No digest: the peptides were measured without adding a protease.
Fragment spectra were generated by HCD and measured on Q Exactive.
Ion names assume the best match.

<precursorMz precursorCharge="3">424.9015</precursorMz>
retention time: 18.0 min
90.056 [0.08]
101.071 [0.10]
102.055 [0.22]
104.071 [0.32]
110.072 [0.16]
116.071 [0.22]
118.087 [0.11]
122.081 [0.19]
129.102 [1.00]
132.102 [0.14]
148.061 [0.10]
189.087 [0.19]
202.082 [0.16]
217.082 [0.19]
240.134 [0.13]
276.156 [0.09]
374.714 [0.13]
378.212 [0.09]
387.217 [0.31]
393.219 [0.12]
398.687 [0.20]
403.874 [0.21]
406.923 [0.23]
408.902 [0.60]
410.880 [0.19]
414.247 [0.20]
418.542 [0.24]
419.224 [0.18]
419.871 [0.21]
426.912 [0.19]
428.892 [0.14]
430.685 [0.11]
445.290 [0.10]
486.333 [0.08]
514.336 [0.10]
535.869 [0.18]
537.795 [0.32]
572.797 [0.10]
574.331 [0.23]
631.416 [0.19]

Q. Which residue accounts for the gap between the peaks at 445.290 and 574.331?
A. Delta = 129.041; match: glutamate (E) (residue mass 129.043).

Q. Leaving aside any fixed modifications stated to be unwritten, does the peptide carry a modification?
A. Nope.

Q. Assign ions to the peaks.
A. y_1 +A 90.056, y_4 +ARK 445.290, y_5 +E 574.331, y_7++ +AQ 387.217, y_10++ +ELE 572.797, y_7-H2O++ 378.212, b_2-H2O 240.134, p-NH3+++ 419.224, Imm-Q 101.071, Imm-E 102.055

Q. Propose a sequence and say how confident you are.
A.
1. KELEAQEARKA (prob. 0.99)

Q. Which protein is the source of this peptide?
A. RNA polymerase II-associated factor 1 homolog (PAF1, Q8N7H5), residues 359 to 369.